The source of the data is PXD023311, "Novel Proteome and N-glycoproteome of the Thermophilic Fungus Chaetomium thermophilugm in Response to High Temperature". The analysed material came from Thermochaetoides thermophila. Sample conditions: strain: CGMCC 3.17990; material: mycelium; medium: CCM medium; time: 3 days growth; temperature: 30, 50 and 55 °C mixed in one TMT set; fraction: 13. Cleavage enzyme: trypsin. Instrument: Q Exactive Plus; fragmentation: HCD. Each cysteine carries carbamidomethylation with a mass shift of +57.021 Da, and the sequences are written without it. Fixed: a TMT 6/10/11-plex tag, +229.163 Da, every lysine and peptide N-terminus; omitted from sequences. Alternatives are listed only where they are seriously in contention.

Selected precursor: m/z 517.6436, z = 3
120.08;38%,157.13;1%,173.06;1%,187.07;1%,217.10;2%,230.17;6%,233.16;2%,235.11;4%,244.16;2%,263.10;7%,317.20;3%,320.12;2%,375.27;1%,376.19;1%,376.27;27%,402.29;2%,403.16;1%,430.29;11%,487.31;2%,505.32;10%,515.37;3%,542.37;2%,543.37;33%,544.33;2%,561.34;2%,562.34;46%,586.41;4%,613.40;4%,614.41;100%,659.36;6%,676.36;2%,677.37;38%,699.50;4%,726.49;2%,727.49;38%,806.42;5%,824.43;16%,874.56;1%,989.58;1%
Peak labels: 376.27 [y1 +K]; 505.32 [y2 +E]; 562.34 [y3 +G]; 677.37 [y4 +D]; 824.43 [y5 +F]; 317.20 [b1 +S]; 430.29 [b2 +L]; 543.37 [b3 +L]; 614.41 [b4 +A]; 727.49 [b5 +I]; 874.56 [b6 +F]; 989.58 [b7 +D]; 487.31 [y2-H2O]; 244.16 [y2-H2O²⁺]; 544.33 [y3-H2O]; 659.36 [y4-H2O]; 806.42 [y5-H2O]; 402.29 [a2]; 515.37 [a3]; 586.41 [a4]; 699.50 [a5]; 173.06 [internal-DG]; 187.07 [internal-GE]; 235.11 [internal-FD-CO]; 263.10 [internal-FD]; 320.12 [internal-FDG]; 376.19 [internal-IFD]; 120.08 [immonium F]; 230.17 [whole tag]
Candidate: SLLAIFDGEK - near certain, 99%
Molecular formula: C66[13C]8H121N13[15N]2O20 | Monoisotopic mass: 1549.9121 Da | Protein: Adenylate kinase (ADK1, G0RY15) | Location: 251-260 | Organism: Chaetomium thermophilum | Neutral mass: 1549.909 Da | Residues whose order the peaks leave open: none